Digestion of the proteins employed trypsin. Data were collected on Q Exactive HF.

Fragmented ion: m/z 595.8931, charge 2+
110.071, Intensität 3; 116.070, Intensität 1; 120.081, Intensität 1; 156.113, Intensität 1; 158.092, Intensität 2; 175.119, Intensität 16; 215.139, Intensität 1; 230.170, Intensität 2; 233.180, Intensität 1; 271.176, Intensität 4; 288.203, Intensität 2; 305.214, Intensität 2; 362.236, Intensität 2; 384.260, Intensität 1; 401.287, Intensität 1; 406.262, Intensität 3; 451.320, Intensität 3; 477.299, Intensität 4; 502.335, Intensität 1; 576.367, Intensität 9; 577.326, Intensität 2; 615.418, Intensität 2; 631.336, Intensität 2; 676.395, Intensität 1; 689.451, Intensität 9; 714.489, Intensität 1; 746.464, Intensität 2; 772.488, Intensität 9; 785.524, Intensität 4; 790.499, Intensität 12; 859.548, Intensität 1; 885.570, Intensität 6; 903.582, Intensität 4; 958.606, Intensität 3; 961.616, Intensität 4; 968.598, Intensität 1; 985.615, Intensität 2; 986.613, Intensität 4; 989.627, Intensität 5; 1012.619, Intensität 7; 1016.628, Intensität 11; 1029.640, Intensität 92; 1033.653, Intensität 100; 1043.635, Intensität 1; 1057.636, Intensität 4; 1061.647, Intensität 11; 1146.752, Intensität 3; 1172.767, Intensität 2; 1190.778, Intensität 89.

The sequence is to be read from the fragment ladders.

The neutral mass calculated from the precursor m/z 595.8931 and charge 2+ is 1189.772 Da.

From the C-terminus, the y series, with water plus one proton (19.018) as its origin:
y1 175.119: +156.101 = R
y2 288.203: +113.084 = L/I
y3 401.287: +113.084 = L/I
y4 502.335: +101.048 = T
y5 615.418: +113.083 = L/I
y6 714.489: +99.071 = V
y7 785.524: +71.035 = A
From the last y ion up to MH+: 405.25 = T with the terminal +304.21

With a proton (1.007) as the starting point, the b ladder from the N-terminus reads:
b1 406.262: +405.255 = T with the terminal +304.21
b2 477.299: +71.037 = A
b3 576.367: +99.068 = V
b4 689.451: +113.084 = L/I
b5 790.499: +101.048 = T
b6 903.582: +113.083 = L/I
Mass difference, last b ion to MH+ minus H2O: 269.19 = a gap that may be L/I + R (this step gives no order)

The spectrum is assigned to (tmtpro)-TAVLTLIR, calculated mass 1189.772 Da. The ladders do not distinguish L from I.

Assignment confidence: near certain, 99%
What each peak is:
mz,ion
175.12,y1+
288.20,y2+
401.29,y3+
502.34,y4+
615.42,y5+
714.49,y6+
785.52,y7+
406.26,b1+
477.30,b2+
576.37,b3+
689.45,b4+
790.50,b5+
903.58,b6+
158.09,y1-NH3+
271.18,y2-NH3+
384.26,y3-NH3+
772.49,b5-H2O+
885.57,b6-H2O+
1190.78,parent+
305.21,cleaved tag